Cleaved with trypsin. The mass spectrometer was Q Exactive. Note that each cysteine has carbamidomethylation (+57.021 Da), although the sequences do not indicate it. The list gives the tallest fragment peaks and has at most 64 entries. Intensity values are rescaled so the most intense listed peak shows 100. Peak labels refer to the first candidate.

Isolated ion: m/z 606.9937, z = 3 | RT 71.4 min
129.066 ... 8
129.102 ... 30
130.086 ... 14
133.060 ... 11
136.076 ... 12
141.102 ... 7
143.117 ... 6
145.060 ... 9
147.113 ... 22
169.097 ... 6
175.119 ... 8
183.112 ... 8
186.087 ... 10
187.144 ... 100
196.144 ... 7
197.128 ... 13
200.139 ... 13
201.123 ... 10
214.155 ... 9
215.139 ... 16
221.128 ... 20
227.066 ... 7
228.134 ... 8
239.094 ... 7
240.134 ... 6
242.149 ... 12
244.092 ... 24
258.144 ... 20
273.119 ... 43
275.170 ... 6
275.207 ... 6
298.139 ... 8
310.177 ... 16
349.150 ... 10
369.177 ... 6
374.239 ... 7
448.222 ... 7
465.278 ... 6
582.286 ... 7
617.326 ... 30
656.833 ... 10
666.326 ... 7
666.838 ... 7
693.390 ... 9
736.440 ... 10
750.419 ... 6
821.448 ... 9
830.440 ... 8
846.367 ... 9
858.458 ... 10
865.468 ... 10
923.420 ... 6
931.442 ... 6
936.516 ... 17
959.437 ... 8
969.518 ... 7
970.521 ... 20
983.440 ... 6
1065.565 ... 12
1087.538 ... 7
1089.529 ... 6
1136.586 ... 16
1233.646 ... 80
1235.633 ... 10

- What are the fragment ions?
  m/z 129.102: y1-18
m/z 130.086: y1-17
m/z 147.113: y1
m/z 187.144: a2
m/z 197.128: b2-18
m/z 215.139: b2
m/z 240.134: int. LSG-18
m/z 258.144: int. LSG
m/z 273.119: int. SGQ
m/z 275.207: y2
m/z 298.139: int. PAE
m/z 349.150: int. SNF
m/z 369.177: int. PAEA
m/z 617.326: y11^2
m/z 736.440: y6
m/z 865.468: y7
m/z 936.516: y8
m/z 1065.565: y9
m/z 1136.586: y10
m/z 1233.646: y11

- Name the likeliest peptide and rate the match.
  TLSGQVPAEAESNFLKK, probability 99%

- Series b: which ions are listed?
  b2.

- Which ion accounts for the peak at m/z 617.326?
  Peak at m/z 617.326, assigned y11^2: the last 11 residues (PAEAESNFLKK), charge 2+.